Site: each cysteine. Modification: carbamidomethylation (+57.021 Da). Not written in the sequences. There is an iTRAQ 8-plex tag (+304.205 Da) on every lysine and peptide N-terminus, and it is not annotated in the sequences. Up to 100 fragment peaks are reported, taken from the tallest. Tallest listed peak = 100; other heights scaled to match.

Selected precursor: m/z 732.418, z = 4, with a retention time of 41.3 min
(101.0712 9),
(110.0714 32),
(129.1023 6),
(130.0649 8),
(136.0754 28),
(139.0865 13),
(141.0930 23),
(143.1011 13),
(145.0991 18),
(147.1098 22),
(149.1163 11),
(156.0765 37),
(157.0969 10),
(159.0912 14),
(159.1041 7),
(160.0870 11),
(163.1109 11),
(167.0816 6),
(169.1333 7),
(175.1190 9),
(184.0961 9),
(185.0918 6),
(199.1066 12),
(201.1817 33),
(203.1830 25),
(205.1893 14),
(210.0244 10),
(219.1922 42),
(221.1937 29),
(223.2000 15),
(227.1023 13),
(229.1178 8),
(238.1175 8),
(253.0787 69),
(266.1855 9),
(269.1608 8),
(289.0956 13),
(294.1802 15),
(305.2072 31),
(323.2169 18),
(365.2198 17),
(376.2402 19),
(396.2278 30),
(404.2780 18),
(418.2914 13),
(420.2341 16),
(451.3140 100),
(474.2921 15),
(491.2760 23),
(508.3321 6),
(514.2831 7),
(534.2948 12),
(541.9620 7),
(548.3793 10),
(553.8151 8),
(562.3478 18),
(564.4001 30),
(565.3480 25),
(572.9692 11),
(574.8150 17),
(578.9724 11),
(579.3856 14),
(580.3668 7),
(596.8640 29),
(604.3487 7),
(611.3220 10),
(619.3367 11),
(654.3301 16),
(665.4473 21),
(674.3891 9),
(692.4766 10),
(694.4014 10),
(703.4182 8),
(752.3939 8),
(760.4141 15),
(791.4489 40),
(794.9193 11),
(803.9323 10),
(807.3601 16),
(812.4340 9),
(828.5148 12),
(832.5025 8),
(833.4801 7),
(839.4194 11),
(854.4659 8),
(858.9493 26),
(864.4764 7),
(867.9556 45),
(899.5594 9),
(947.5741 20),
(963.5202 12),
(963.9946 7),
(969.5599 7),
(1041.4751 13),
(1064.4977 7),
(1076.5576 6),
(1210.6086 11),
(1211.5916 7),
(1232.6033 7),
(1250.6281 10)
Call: VVSIEHHLQGDSQPPVAYTIK (90%)
PTMs: only the fixed ones
Intensity explained: 31%
Bond coverage: 15 of 20
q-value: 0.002
Source protein: Dolichyl-diphosphooligosaccharide--protein glycosyltransferase 48 kDa subunit (C7M84_004090, A0A3R7MAB2)
Position in protein: 66-86
Species: Penaeus vannamei
Residues whose order the peaks leave open: V2-E5, G10-D11, P15-V16
Peak labels:
451.31 y1
564.40 y2
665.45 y3
828.51 y4
899.56 y5
596.86 y8(2+)
854.47 y13(2+)
404.28 b1
832.50 b5
969.56 b6
553.82 b7(2+)
674.39 b9(2+)
760.41 b11(2+)
803.93 b12(2+)
867.96 b13(2+)
578.97 b13(3+)
611.32 b14(3+)
794.92 b12-H2O(2+)
858.95 b13-H2O(2+)
294.18 int(PPV)
365.22 int(PPVA)
101.07 imm. Q
110.07 imm. H
136.08 imm. Y
Probably mixed in: DAYGQSDIEDSM[+15.9949]ICAGVPEGGK (4+, m/z 731.60): b2 491.28, y4 694.40, y5 791.45, b5 839.42, b7 1041.48

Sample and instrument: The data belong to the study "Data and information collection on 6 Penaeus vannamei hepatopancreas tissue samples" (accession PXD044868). Material from Penaeus vannamei was analysed. Digestion: trypsin. What were the spectra measured on? Q Exactive HF.